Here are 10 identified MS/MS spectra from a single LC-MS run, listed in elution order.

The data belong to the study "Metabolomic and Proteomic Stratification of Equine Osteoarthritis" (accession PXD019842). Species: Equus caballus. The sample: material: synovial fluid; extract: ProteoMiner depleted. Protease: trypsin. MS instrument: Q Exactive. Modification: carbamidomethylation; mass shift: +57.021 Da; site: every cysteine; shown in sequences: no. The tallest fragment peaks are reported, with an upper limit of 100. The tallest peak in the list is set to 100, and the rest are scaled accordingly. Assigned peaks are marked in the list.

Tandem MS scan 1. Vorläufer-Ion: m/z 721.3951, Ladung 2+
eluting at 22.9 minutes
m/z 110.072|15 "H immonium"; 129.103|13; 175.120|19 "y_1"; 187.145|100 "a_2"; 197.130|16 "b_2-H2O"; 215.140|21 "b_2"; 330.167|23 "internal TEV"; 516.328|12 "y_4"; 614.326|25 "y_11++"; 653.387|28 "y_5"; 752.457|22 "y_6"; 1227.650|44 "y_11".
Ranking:
1) TLSGTTEVHVNKR (90%)
Mass error: +5.0 ppm | Protein's organism: Equus caballus

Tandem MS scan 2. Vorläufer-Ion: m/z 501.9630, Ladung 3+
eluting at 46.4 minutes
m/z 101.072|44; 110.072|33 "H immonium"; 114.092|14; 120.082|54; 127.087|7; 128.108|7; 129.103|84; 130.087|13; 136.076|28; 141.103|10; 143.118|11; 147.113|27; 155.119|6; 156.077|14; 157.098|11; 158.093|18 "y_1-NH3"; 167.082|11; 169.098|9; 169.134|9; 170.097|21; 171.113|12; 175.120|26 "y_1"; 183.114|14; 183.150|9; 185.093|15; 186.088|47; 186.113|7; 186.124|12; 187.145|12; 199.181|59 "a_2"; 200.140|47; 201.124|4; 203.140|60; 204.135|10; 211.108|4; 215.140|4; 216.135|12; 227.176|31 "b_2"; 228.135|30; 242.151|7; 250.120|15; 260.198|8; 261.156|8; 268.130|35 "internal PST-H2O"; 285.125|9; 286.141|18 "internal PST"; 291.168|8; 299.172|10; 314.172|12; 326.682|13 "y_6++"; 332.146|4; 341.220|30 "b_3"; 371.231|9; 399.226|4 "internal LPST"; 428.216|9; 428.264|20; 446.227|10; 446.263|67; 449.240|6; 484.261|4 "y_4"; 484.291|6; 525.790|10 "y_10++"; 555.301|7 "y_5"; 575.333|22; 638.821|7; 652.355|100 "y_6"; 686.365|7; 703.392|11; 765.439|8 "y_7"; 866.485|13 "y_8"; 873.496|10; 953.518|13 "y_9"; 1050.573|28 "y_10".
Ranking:
1) ILNLPSTLPAHTAR (99%)
Mass error: +6.8 ppm | Protein's organism: Equus caballus

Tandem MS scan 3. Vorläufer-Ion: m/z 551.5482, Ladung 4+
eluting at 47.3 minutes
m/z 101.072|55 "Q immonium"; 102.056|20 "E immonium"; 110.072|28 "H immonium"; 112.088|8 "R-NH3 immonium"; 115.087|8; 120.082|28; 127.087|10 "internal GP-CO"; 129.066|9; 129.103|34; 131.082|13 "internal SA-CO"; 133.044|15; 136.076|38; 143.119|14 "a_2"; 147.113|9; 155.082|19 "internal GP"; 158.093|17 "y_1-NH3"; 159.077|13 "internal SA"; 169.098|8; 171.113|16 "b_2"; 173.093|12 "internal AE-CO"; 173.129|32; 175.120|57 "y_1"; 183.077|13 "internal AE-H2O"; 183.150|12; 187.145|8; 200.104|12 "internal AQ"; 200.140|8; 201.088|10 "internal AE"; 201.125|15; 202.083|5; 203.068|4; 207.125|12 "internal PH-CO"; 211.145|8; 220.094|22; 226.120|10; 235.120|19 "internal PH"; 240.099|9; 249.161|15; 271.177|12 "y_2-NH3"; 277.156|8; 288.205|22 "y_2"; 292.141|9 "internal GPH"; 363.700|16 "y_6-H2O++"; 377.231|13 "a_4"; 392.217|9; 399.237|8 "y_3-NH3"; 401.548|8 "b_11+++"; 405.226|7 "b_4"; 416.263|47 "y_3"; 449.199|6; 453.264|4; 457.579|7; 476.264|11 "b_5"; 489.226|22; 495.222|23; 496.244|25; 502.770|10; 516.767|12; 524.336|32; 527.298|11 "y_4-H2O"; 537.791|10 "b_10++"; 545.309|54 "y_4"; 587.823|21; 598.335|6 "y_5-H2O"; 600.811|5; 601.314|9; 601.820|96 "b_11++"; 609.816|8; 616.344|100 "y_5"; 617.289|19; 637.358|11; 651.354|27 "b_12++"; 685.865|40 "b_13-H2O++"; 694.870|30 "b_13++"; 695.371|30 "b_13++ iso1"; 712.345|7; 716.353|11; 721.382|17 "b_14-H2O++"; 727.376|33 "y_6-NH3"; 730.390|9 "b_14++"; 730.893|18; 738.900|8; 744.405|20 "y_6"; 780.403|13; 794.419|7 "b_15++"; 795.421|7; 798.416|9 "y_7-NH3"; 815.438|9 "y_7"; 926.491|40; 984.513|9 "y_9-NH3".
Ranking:
1) LGPHAEELRAQVSAQAEQLR (99%)
Mass error: +6.0 ppm | Protein's organism: Equus caballus

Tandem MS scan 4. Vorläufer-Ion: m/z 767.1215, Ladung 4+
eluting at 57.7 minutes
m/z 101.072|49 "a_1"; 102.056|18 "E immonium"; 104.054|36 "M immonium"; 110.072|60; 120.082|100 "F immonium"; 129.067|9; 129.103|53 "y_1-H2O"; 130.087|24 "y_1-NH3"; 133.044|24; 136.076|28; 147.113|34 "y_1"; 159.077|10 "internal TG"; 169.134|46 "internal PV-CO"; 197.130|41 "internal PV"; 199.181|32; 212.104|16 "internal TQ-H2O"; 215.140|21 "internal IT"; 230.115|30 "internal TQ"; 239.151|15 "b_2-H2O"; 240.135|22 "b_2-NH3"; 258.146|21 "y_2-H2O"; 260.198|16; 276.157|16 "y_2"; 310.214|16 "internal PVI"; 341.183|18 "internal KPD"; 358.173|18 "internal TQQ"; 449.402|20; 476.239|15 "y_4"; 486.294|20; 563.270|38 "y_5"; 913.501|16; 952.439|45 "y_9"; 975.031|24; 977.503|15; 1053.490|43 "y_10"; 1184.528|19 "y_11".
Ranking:
1) QKPDGVFQEDAPVITQQMTGGFQSAEEK (90%)
Mass error: +3.9 ppm | Protein's organism: Equus caballus

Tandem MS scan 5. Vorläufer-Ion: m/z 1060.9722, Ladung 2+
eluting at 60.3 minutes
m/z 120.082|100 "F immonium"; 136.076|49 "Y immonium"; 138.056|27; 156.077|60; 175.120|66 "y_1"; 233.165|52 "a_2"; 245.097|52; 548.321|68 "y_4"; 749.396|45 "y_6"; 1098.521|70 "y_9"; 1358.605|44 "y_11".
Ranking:
1) FLGSNDEEMSFDNSPYIR (90%)
Mass error: +6.7 ppm | Protein's organism: Equus caballus

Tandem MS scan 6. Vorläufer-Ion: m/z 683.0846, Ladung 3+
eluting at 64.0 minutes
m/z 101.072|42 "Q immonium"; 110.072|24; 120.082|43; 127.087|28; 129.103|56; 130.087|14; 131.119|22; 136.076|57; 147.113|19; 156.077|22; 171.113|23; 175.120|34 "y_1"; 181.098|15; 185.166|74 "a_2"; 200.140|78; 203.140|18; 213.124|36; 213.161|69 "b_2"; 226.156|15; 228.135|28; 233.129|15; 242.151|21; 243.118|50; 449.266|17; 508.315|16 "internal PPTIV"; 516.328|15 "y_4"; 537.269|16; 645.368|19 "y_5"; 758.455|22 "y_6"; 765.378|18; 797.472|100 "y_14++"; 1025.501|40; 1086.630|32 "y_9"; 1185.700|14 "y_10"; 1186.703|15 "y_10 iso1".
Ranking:
1) IVLQPPTIVTQVIEVNKR (90%)
Mass error: +5.8 ppm | Protein's organism: Equus caballus

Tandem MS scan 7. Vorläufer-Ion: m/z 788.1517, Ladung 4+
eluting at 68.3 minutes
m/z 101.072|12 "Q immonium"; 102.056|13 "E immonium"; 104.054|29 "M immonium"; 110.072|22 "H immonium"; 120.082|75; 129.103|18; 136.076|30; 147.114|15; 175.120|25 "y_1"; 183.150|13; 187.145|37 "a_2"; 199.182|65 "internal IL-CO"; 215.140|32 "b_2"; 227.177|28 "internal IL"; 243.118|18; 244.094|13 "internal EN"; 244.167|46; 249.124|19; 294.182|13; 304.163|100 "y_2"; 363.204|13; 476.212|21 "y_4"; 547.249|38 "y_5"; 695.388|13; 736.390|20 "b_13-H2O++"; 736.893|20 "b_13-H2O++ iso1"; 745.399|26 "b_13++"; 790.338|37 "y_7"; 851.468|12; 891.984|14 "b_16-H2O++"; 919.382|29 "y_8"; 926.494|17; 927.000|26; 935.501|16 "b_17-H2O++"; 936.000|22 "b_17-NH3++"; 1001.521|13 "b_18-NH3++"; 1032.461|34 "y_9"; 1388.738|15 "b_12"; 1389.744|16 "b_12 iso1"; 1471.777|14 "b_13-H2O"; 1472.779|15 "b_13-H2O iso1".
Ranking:
1) TILQMSLDHHIVTPLTSMVIENEAGDER (90%)
Mass error: +7.7 ppm | Protein's organism: Equus caballus

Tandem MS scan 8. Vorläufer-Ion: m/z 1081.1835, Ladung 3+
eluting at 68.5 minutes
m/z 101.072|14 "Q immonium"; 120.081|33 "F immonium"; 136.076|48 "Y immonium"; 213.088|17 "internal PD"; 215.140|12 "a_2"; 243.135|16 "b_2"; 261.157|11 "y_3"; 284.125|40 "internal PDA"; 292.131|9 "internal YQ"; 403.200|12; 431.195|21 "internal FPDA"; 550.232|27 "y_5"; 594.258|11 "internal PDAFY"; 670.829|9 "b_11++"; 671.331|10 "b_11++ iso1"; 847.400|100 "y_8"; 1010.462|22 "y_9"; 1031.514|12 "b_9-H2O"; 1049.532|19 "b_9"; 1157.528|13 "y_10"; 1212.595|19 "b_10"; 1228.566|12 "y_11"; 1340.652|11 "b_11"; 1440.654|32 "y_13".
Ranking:
1) ELLLEHQDAYQAGSVFPDAFYPSICEGGK (90%)
Mass error: +6.6 ppm | Protein's organism: Equus caballus

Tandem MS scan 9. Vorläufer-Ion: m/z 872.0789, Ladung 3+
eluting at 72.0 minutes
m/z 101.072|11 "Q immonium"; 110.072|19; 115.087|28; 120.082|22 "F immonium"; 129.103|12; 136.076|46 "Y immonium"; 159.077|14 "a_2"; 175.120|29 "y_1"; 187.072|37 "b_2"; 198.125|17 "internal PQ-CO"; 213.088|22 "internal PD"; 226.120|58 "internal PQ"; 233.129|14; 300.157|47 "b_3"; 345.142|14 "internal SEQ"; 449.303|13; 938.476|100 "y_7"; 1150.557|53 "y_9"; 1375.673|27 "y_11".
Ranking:
1) DALVDFSEQYAPQPDPYFIQDR (90%)
Mass error: +4.8 ppm | Protein's organism: Equus caballus

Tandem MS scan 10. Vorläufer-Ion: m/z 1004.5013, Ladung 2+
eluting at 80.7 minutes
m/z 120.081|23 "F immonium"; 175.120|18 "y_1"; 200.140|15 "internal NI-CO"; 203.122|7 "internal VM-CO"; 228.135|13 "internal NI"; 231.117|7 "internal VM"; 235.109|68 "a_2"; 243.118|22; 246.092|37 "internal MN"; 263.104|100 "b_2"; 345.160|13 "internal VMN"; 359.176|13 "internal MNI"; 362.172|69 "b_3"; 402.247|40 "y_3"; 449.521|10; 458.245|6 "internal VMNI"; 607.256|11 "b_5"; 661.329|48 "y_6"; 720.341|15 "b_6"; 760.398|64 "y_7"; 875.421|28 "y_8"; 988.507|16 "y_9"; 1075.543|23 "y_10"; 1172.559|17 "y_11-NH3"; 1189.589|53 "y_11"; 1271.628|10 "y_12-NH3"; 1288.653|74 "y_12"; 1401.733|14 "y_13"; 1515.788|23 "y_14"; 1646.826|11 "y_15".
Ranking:
1) DFVMNIVNSLDVGSDNIR (99%)
Mass error: +7.4 ppm | Protein's organism: Equus caballus